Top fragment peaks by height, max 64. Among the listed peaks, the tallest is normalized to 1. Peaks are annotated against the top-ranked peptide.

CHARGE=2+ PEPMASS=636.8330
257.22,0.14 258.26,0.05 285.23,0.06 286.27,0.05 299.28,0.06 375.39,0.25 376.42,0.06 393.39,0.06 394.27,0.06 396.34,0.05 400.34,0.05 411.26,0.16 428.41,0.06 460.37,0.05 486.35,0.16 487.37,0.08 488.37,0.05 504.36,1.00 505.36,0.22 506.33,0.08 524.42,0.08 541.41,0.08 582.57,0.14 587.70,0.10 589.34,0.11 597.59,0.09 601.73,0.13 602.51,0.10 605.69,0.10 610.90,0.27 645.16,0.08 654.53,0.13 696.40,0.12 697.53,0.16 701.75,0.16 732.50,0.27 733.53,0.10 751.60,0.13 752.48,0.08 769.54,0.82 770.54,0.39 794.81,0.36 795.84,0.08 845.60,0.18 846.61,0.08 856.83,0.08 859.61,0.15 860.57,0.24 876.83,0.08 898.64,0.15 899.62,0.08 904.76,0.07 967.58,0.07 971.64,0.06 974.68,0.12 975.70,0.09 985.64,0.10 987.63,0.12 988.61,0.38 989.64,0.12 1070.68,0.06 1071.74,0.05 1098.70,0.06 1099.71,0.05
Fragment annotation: y3 +SLR = 375.39; y4 +E = 504.36; y6 +LD = 732.50; y7 +I = 845.60; y8 +E = 974.68; b2 +[Formyl]-NR = 299.28; b3 +E = 428.41; b4 +I = 541.41; b5 +L = 654.53; b6 +D = 769.54; b7 +E = 898.64; b8 +S = 985.64; b9 +L = 1098.70; b3-NH3 = 411.26; b4-NH3 = 524.42; b6-H2O = 751.60; b8-H2O = 967.58; a3 = 400.34; a9 = 1070.68; y3 M+1 = 376.42; y4 M+1 = 505.36; y6 M+1 = 733.53; b6 M+1 = 770.54; y7 M+1 = 846.61; b7 M+1 = 899.62; y8 M+1 = 975.70; b9 M+1 = 1099.71
Peptide matches:
1. [Formyl]-NREILDESLR - moderate
Observed mass: 1271.651 Da

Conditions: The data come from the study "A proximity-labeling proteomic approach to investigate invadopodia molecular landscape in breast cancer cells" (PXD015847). Sample: Homo sapiens. BioID proximity biotinylation was used to map the in-cell neighbours of the invadopodia protein Tks5 in MDA-MB-231 breast cancer cells seeded on gelatin. Biotinylated proteins captured from cells expressing full-length Tks5-BirA*, PX-domain-deleted Tks5-BirA* (short form, not localized to invadopodia) or BirA* alone were compared by label-free quantification, with biological duplicates each injected three times. Sample details: strain: MDA-MB-231; material: cells; extract: avidin pulldown of biotinylated proteins. Digested with trypsin. The instrument used was LTQ Orbitrap Velos. Fragment m/z values are accurate only to about 0.5.